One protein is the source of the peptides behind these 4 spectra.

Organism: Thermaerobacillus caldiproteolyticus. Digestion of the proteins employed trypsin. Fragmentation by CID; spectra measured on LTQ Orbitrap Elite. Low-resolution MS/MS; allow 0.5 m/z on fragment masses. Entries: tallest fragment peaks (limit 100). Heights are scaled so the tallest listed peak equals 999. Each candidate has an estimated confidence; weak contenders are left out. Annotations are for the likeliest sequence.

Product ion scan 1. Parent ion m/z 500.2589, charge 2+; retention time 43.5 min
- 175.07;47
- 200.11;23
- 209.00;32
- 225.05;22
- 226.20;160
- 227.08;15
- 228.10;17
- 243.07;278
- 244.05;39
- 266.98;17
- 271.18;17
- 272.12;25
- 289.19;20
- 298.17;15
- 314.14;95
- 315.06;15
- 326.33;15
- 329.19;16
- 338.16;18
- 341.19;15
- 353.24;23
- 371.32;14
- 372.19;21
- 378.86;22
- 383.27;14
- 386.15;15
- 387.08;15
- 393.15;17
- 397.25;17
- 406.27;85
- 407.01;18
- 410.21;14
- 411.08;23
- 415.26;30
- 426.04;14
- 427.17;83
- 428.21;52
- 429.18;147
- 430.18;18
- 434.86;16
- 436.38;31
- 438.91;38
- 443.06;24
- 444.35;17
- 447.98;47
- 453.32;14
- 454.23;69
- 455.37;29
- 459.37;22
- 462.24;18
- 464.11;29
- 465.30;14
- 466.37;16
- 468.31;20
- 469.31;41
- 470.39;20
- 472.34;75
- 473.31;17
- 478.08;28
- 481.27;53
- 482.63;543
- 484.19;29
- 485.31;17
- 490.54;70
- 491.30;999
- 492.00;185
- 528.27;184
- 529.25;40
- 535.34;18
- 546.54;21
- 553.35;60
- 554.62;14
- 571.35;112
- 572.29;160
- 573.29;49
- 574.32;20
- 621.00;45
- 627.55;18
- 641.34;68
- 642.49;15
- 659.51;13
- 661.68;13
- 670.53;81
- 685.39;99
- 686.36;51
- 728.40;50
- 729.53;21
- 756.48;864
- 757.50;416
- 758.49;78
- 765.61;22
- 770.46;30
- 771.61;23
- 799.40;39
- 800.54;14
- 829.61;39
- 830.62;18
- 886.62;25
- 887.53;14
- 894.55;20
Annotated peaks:
- y3 +HES, 372.19
- y4 +G, 429.18
- y5 +V, 528.27
- y6 +L, 641.34
- y7 +S, 728.40
- y8^2 +T, 415.26
- b3 +LGT, 272.12
- b5 +SL, 472.34
- b6 +V, 571.35
- y8-H2O^2, 406.27
- b5-H2O, 454.23
- b6-H2O, 553.35
- precursor-H2O^2, 491.30
- y4+i, 430.18
- b5-H2O+i, 455.37
- b5+i, 473.31
- y5+i, 529.25
- y6+i, 642.49
- y7+i, 729.53
Hits:
  LGTSLVGHES (prob. 99%)

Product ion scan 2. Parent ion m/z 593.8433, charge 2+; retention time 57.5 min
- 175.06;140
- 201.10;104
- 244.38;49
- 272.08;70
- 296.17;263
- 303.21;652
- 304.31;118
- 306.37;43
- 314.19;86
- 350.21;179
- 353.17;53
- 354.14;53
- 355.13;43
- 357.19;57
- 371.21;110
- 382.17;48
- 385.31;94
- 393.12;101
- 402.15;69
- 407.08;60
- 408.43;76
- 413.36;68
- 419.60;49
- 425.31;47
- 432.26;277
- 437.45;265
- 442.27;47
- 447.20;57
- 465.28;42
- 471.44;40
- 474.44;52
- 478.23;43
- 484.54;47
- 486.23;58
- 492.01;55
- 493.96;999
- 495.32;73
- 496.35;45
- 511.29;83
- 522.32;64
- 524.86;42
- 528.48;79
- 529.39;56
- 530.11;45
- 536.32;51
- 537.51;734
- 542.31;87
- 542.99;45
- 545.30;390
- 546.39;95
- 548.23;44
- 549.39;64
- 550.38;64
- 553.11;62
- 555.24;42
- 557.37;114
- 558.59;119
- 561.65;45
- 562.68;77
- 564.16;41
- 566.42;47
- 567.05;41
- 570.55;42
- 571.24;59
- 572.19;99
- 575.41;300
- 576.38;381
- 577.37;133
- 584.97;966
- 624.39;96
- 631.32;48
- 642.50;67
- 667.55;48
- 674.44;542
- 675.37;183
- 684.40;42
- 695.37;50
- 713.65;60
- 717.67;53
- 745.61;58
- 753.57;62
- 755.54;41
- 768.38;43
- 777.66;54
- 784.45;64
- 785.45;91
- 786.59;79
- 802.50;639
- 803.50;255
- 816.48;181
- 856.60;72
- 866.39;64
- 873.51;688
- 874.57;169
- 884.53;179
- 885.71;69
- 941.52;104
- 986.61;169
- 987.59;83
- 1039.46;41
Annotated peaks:
- y1 +R, 175.06
- y2 +K, 303.21
- y3 +E, 432.26
- y4 +I, 545.30
- y5 +E, 674.44
- y6 +Q, 802.50
- y7 +A, 873.51
- y7^2, 437.45
- y8 +L, 986.61
- y8^2, 493.96
- y9^2 +S, 537.51
- b2 +LS, 201.10
- b3 +L, 314.19
- b4 +A, 385.31
- b6 +QE, 642.50
- b7 +I, 755.54
- b8 +E, 884.53
- y6-H2O, 784.45
- y6-NH3, 785.45
- b3-H2O, 296.17
- b5-H2O, 495.32
- b6-H2O, 624.39
- b8-H2O, 866.39
- a4, 357.19
- precursor-H2O^2, 584.97
- y4+i, 546.39
- y5+i, 675.37
- y6+i, 803.50
- y7+i, 874.57
- b8+i, 885.71
- y8+i, 987.59
Hits:
  LSLAQEIEKR (prob. 99%)

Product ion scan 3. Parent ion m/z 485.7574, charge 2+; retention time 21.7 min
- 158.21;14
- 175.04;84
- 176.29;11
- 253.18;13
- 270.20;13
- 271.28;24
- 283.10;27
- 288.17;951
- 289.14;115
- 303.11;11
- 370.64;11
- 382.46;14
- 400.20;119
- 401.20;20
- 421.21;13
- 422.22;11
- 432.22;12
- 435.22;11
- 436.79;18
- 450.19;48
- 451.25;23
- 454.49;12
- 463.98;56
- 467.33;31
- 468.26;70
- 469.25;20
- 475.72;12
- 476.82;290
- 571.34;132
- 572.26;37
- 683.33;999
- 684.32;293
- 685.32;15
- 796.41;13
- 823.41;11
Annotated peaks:
- y1 +R, 175.04
- y2 +I, 288.17
- y5 +PAD, 571.34
- y8^2 +GRD, 450.19
- b4, 400.20
- b7 +PAD, 683.33
- b8 +I, 796.41
- y2-NH3, 271.28
- precursor-H2O^2, 476.82
- b4+i, 401.20
- y5+i, 572.26
- b7+i, 684.32
Hits:
  AGRDPADIR (prob. 99%)

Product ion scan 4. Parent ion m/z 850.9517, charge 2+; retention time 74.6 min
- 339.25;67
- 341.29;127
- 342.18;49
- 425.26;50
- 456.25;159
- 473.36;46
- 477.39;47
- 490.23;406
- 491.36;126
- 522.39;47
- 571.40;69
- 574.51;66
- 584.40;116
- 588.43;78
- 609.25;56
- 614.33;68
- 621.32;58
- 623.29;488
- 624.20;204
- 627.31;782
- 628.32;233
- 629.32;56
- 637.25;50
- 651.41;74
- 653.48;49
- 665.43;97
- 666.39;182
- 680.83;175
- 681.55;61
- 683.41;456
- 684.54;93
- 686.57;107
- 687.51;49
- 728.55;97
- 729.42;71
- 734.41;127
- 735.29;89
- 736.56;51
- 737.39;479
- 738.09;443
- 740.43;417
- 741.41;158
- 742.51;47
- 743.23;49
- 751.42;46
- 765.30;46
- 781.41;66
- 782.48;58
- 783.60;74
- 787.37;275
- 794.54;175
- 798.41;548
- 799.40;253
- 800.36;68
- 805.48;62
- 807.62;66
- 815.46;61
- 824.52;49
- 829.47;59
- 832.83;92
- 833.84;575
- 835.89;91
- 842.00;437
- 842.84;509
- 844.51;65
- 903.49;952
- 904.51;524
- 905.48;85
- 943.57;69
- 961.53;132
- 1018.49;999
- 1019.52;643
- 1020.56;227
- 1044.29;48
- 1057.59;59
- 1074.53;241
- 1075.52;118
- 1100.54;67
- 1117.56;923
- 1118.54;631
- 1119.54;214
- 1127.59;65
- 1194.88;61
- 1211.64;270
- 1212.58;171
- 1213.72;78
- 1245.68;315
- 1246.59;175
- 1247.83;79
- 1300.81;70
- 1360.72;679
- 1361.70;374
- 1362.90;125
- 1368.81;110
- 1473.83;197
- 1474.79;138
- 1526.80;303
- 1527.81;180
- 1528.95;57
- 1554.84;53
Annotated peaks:
- y4, 490.23
- y5 +H, 627.31
- y6 +I, 740.43
- y7 +Y, 903.49
- y8 +D, 1018.49
- y9 +V, 1117.56
- y10 +K, 1245.68
- y10^2, 623.29
- y11 +D, 1360.72
- y11^2, 680.83
- y12 +I, 1473.83
- y12^2, 737.39
- b3 +NII, 341.29
- b4 +D, 456.25
- b5 +K, 584.40
- b6 +V, 683.41
- b7 +D, 798.41
- b8 +Y, 961.53
- b9 +I, 1074.53
- b10 +H, 1211.64
- b13 +SLD, 1526.80
- y5-H2O, 609.25
- y9-NH3, 1100.54
- y12-H2O^2, 728.55
- b6-H2O, 665.43
- b6-NH3, 666.39
- b7-NH3, 781.41
- b8-H2O, 943.57
- b9-NH3, 1057.59
- precursor-H2O^2, 842.00
- y4+i, 491.36
- y5+i, 628.32
- b6+i, 684.54
- y6+i, 741.41
- b7+i, 799.40
- y7+i, 904.51
- y8+i, 1019.52
- b9+i, 1075.52
- y9+i, 1118.54
- b10+i, 1212.58
- y10+i, 1246.59
- y11+i, 1361.70
- y12+i, 1474.79
- b13+i, 1527.81
Hits:
  NIIDKVDYIHSLDR (prob. 99%)

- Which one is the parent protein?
  Pyridoxal phosphate homeostasis protein (HNR31_000840, A0A7V9Z4V3).

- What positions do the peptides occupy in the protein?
  AGRDPADIR (21-29), NIIDKVDYIHSLDR (87-100), LSLAQEIEKR (101-110), LGTSLVGHES (216-225).

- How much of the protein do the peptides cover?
  Coverage 19% (43/225 residues).